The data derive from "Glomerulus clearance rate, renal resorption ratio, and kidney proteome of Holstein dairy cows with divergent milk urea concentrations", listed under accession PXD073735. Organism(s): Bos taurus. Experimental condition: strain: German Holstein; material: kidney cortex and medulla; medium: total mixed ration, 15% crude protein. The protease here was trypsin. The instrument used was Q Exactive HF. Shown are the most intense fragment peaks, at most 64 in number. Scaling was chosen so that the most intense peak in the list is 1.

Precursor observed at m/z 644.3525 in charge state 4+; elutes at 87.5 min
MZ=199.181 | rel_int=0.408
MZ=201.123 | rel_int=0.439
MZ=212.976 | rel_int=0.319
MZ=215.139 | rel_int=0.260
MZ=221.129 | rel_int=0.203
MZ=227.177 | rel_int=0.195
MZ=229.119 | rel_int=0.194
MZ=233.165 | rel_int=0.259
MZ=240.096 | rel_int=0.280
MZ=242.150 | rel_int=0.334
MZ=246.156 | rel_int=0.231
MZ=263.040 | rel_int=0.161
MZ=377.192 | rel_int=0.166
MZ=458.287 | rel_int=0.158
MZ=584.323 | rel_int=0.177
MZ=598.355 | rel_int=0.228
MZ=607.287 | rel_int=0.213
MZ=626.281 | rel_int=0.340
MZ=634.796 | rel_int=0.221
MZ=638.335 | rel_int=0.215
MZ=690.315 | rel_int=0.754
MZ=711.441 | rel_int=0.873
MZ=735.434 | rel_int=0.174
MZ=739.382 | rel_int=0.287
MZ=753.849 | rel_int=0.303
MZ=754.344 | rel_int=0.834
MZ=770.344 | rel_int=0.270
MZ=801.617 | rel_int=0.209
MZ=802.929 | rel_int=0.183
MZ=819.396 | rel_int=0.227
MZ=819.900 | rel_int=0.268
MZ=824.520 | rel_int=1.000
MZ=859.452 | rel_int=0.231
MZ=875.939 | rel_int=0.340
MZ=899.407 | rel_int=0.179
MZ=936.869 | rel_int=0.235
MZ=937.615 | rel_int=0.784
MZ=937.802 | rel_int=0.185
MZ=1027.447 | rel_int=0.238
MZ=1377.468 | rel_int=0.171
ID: KGLLGELILLQQQIQEHEEEAR
Match confidence: 90%
Also possible: n/a
Formula: C112H188N32O37; Calculated monoisotopic mass: 2573.3813 Da; Bonds covered: 8 of 21; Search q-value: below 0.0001; Source protein: Dynamin-like GTPase OPA1, mitochondrial (OPA1, A0A3Q1LJL3); Position in protein: 208-229; Species: Bos taurus
Peak identities: LL-CO internal 199.181, LL internal 227.177, LQ internal 242.150, y2 246.156, b6 598.355, y10-NH3++ 626.281, y10++ 634.796, y11-NH3++ 690.315, b7 711.441, y12-H2O++ 753.849, y12-NH3++ 754.344, y6 770.344, y13++ 819.396, y13++ isotope 819.900, b8 824.520, y14++ 875.939, b9 937.615, y8 1027.447